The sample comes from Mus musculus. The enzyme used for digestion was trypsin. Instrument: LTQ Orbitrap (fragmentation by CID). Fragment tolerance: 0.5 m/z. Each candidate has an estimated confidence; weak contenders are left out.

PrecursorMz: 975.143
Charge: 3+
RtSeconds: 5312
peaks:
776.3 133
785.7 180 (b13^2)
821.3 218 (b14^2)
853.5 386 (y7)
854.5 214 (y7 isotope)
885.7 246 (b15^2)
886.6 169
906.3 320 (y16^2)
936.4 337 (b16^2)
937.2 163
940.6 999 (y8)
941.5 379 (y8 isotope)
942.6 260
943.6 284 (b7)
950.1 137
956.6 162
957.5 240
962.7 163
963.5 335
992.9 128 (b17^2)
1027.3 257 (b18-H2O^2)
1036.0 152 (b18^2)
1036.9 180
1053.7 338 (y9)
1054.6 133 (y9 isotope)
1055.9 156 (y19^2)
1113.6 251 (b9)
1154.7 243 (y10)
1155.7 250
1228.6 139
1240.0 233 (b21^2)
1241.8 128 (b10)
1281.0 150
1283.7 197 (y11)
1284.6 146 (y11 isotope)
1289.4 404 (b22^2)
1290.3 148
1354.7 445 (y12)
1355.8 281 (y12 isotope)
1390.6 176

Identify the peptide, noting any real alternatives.
1) EKQEWIEAVQQSIAETLSDYEVAEK, probability 99%

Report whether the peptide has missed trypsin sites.
The count is 1, after K2.

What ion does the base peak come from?
m/z 940.6 is assigned as y8, that is, the last 8 residues (SDYEVAEK), charge 1+.

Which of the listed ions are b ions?
b7, b9, b10, b13, b14, b15, b16, b17, b18, b21 and b22.